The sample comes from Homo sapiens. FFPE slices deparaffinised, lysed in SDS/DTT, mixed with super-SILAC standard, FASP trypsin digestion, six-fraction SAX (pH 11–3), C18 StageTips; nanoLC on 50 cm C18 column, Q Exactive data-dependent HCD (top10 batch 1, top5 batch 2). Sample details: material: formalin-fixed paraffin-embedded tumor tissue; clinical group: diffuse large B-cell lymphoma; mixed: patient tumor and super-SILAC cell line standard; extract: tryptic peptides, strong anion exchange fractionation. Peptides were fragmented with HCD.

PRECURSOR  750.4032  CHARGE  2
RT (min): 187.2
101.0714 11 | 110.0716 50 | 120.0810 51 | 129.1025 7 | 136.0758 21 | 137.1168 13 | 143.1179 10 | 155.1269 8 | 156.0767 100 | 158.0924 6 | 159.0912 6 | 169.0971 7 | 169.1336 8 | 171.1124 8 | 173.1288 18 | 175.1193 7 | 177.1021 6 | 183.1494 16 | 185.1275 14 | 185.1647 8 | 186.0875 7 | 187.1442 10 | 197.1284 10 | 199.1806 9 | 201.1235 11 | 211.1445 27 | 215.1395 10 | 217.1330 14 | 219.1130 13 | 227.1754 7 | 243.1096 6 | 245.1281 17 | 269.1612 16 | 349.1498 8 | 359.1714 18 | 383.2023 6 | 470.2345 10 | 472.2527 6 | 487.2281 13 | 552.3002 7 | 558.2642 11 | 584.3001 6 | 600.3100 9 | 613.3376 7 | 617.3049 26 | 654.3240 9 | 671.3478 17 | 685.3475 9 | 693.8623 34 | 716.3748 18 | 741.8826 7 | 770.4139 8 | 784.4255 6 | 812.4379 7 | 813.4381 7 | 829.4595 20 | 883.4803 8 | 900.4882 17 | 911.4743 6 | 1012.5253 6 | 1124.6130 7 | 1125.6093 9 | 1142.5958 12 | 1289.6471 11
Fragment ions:
156.0767	y1+
269.1612	y2+
383.2023	y3+
470.2345	y4+
617.3049	y5+
716.3748	y6+
829.4595	y7+
900.4882	y8+
1142.5958	y10+
1289.6471	y11+
693.8623	y12++
211.1445	b2+
472.2527	b4+
600.3100	b5+
671.3478	b6+
784.4255	b7+
812.4379	y7-NH3+
883.4803	y8-NH3+
685.3475	y12-NH3++
654.3240	b6-NH3+
183.1494	a2+
741.8826	parent-NH3++
185.1275	AL internal
217.1330	PF-CO internal
243.1096	NQ internal
245.1281	PF internal
349.1498	FSN internal
359.1714	PFN internal
487.2281	PFNQ internal
558.2642	PFNQA internal
101.0714	imm. Q
110.0716	imm. H
120.0810	imm. F
813.4381	y7-NH3+ iso1
Assignment: IPFNQALVFSNLH
Estimated confidence: confident, 99%
Mods: none; Calculated mass: 1498.7932 Da; Precursor error: -0.9 ppm; Organism: Homo sapiens; Residues the ladder does not order: none